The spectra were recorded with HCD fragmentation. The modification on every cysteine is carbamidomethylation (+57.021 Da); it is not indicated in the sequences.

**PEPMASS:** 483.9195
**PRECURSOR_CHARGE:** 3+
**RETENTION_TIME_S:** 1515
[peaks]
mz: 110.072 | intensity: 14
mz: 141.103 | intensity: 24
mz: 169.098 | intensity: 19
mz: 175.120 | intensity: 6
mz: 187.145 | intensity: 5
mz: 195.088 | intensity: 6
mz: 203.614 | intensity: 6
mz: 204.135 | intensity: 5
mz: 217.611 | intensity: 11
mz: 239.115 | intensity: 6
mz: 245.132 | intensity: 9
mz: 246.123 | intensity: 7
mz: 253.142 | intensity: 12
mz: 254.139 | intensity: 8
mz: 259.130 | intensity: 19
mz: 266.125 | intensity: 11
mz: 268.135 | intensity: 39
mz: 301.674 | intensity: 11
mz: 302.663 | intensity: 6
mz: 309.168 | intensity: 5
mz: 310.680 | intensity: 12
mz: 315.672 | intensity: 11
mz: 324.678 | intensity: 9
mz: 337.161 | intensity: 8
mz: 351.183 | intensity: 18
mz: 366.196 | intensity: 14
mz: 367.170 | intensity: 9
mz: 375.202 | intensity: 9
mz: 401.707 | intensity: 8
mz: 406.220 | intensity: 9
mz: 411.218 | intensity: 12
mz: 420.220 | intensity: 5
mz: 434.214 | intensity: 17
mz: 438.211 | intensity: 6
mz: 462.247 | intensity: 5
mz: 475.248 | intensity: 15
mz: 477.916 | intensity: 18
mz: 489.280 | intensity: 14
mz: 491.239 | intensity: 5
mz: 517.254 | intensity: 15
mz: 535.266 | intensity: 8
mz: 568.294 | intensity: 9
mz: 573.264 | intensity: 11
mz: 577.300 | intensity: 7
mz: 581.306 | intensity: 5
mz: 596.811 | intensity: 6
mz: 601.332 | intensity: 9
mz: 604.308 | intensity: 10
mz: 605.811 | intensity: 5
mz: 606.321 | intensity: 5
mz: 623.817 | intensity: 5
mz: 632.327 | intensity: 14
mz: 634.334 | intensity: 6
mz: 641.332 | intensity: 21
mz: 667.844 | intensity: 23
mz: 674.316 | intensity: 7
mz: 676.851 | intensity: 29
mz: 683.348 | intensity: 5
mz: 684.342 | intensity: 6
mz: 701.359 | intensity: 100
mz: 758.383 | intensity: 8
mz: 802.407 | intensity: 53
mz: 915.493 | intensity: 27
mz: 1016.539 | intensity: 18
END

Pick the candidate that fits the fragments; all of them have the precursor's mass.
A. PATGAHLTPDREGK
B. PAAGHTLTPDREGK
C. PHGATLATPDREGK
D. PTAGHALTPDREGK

The answer is PAAGHTLTPDREGK, option B.

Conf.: 0.99
Ions assigned: 701.359 = y6, 802.407 = y7, 268.135 = b6^2, 676.851 = y13^2, 915.493 = y8, 141.103 = a2, 667.844 = y13-H2O^2, 641.332 = y12^2, 169.098 = b2, 259.130 = b6-H2O^2, 477.916 = precursor-H2O^3, 1016.539 = y9, 351.183 = y6^2, 434.214 = b5, 517.254 = b6-H2O, 366.196 = b8-H2O^2, 110.072 = immonium H, 489.280 = y4, 632.327 = y12-H2O^2, 315.672 = b7-H2O^2, 217.611 = b5^2, 266.125 = internal-AGH, 604.308 = y5, 568.294 = y10-H2O^2, 324.678 = b7^2, 375.202 = b8^2, 367.170 = internal-AGHT, 406.220 = a5, 401.707 = y7^2, 535.266 = b6, 337.161 = internal-AAGH, 577.300 = y10^2, 195.088 = internal-GH, 596.811 = y11-H2O^2, 239.115 = internal-HT, 683.348 = y6-H2O, 204.135 = y2, 623.817 = b12^2, 605.811 = y11^2